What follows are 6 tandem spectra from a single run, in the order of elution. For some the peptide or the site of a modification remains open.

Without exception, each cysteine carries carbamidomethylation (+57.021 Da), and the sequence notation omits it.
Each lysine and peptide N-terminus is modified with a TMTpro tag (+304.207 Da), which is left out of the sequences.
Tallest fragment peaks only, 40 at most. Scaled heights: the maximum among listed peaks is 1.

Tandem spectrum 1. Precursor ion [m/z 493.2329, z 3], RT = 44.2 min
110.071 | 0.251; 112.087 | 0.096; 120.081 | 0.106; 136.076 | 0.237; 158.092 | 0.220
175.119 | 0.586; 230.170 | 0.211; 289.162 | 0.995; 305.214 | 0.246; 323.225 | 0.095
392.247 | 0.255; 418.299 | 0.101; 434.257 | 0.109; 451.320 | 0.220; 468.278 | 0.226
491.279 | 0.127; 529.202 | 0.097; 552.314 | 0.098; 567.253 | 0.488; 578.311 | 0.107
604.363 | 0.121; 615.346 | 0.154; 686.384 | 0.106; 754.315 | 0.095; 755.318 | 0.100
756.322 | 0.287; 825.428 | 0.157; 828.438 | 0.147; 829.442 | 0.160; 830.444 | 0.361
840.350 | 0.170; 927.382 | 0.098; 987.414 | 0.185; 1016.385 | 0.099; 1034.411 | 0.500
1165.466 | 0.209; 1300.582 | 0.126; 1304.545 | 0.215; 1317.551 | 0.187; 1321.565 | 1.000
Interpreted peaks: 112.087 (imm. R-NH3), 136.076 (imm. Y), 158.092 (y1-NH3+), 175.119 (y1+), 289.162 (y3+), 305.214 (whole tag), 491.279 (b2+), 567.253 (y5+), 578.311 (b3+), 987.414 (y9+)
Plausible peptides:
1. GESPVDYDGGR, carrying a sodium ion in place of a proton (+21.982 Da) at an undetermined site [0.90]
Measured neutral mass: 1476.677 Da

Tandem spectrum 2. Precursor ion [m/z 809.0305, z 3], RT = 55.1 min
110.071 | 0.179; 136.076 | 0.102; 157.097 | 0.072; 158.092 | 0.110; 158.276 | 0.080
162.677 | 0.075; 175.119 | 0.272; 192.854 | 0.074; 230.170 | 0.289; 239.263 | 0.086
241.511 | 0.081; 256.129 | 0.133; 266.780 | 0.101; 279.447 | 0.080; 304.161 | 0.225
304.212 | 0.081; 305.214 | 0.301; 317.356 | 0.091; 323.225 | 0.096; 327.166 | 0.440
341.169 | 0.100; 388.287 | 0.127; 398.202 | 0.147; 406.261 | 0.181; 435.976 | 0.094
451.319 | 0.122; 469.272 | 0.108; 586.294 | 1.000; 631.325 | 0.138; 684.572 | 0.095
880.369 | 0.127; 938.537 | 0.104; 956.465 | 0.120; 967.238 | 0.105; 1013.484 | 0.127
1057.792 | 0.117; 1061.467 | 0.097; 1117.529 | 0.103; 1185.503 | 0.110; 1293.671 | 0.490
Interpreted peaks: 136.076 (imm. Y), 158.092 (y1-NH3+), 175.119 (y1+), 304.161 (y2+), 305.214 (whole tag), 406.261 (b1+), 880.369 (y8+), 956.465 (b6+), 1013.484 (b7+), 1185.503 (y11+)
Plausible peptides:
1. TYGNTDGPETGFSSADTDER as its M+1 isotope [0.90]
Chemical formula: C94[13C]7H151N25[15N]2O42
Calculated mass: 2423.0685 Da
Measured neutral mass: 2424.070 Da (M+1 peak)
Order not fixed by the main ion series: Y2-D6, P8-E9, T10-F12, S13-D18

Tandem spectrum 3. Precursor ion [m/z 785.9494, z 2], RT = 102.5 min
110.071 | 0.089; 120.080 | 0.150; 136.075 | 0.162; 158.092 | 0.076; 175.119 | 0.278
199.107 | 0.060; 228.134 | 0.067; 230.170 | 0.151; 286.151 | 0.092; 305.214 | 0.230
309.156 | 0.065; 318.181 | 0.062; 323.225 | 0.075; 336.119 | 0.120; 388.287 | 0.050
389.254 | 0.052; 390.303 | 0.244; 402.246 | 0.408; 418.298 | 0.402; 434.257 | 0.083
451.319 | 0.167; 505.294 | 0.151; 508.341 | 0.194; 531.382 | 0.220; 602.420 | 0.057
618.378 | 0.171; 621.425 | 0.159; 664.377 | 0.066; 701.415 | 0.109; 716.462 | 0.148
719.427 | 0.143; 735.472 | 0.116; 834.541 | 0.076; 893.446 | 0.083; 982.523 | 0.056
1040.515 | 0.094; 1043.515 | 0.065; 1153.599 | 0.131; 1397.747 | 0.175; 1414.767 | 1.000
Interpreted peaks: 120.080 (imm. F), 136.075 (imm. Y), 158.092 (y1-NH3+), 175.119 (y1+), 228.134 (VQ internal), 286.151 (y2-NH3+), 305.214 (whole tag), 318.181 (LFG internal), 336.119 (YGD internal), 390.303 (a1+), 402.246 (y3+), 418.298 (b1+), 531.382 (b2+), 735.472 (b4+), 834.541 (b5+), 893.446 (y8+), 1040.515 (y9+), 1153.599 (y10+)
Plausible peptides:
1. ILFGVYGDVQR [0.99]
Chemical formula: C67[13C]7H116N16[15N]2O19
Calculated mass: 1569.8840 Da
Measured neutral mass: 1569.884 Da
Peptide ends: one end was not made by the enzyme
Order not fixed by the main ion series: Y6-D8, V9-Q10

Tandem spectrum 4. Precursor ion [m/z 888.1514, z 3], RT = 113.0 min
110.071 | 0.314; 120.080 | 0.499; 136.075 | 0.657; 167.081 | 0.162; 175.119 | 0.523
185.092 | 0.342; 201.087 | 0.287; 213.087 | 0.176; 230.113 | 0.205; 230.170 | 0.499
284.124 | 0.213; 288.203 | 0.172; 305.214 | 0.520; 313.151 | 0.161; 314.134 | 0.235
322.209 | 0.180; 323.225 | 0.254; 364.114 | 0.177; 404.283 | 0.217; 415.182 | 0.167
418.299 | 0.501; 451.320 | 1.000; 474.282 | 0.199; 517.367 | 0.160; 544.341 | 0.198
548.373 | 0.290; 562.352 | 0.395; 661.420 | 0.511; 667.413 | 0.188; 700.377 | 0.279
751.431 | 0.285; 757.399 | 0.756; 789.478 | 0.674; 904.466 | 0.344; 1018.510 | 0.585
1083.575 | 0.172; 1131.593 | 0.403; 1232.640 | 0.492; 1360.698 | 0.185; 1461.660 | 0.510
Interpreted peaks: 175.119 (y1+), 305.214 (whole tag), 404.283 (b1+), 544.341 (b3-H2O+), 562.352 (b3+), 661.420 (b4+), 789.478 (b5+), 1461.660 (y13+)
Plausible peptides:
1. VASVQVVVIPCGITNALSEEDR as its M+2 isotope [0.80]
Measured neutral mass: 2661.432 Da (M+2 peak)

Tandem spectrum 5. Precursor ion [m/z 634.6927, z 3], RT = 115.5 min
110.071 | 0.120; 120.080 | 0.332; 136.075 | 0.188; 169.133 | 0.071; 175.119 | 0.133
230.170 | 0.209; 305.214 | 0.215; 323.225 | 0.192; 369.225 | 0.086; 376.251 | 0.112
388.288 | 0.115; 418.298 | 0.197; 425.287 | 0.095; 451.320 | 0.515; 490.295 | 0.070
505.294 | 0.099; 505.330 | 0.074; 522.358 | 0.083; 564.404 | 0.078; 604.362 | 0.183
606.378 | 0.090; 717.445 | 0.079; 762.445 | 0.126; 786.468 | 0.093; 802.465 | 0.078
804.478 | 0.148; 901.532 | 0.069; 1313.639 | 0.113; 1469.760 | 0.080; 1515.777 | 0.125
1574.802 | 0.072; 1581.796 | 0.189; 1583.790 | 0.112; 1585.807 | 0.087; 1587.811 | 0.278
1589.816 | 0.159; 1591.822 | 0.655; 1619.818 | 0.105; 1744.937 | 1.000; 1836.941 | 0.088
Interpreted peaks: 136.075 (imm. Y), 305.214 (whole tag), 376.251 (b1+), 451.320 (y1+), 762.445 (b4+)
Plausible peptides:
1. AWTVLVEYYK with a sodium ion in place of a proton (+21.982 Da); the site is not settled [0.40]
Measured neutral mass: 1901.056 Da

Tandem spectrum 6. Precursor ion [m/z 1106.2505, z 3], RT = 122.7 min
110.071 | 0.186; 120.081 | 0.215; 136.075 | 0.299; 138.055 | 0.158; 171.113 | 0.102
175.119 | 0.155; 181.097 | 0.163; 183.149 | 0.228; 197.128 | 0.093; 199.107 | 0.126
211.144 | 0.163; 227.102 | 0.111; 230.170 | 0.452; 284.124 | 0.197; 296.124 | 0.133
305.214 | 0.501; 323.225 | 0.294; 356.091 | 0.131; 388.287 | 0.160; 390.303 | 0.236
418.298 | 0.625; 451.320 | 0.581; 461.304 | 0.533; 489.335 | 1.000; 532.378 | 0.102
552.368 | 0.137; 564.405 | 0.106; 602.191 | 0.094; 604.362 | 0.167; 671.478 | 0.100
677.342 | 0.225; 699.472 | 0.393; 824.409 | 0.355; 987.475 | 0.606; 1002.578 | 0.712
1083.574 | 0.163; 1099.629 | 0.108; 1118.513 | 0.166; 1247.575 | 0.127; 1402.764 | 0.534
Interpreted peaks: 120.081 (imm. F), 136.075 (imm. Y), 305.214 (whole tag), 451.320 (y1+), 677.342 (b3+), 824.409 (b4+), 987.475 (b5+), 1118.513 (b6+), 1402.764 (y9+)
Plausible peptides:
1. ENEFYMQ(+0.98)LLQQALPPEQQMLQK as its M+1 isotope [0.45]
2. ENEFYMQLLQQALPPEQQMLQK as its M+2 isotope [0.20]
The 1 Da shift has two readings: isotope or deamidation.
Measured neutral mass: 3315.730 Da (M+1 peak)

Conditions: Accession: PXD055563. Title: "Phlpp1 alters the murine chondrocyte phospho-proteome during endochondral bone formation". The specimen is from Mus musculus. Experimental condition: material: chondrocytes; extract: total protein (unenriched); fraction: 08. Proteins were proteolysed with trypsin. The mass spectrometer used for acquisition was Orbitrap Fusion Lumos.